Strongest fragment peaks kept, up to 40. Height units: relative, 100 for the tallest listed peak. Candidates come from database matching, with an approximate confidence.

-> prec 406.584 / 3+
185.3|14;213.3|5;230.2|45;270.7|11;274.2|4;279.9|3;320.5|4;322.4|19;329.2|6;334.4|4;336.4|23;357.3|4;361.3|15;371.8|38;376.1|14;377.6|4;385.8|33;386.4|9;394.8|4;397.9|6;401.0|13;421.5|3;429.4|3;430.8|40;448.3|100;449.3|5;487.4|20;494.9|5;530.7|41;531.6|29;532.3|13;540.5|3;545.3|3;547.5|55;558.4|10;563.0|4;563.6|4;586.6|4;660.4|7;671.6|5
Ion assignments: y3 361.3; y4 448.3; y5 547.5; y6 660.4; b2 487.4; b3 558.4; b3^2 279.9; b4 671.6; b4^2 336.4; b5^2 385.8; b6^2 429.4; b3-18 540.5; p-18^3 401.0; y4 isotope 449.3
Possible peptides: {"EK[TMT6plex]ALVSSVR": "very strong"}
Modified residues: a TMT 6/10/11-plex tag on K2; Chemical formula: C50[13C]4H97N14[15N]O16; Share of listed intensity explained: 47%; Cleavages seen: 5 of 8; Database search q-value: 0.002; Precursor neutral mass: 1216.730 Da

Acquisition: Taxon: Mus musculus. Experimental condition: strain: Diversity Outbred; material: heart; mixed in run: 10 mice of ages 6, 12 and 18 months, both sexes. The proteins had been digested by trypsin. Acquisition details: instrument Orbitrap Fusion, fragmentation CID. Fragment masses are of low resolution, good to about 0.5 m/z.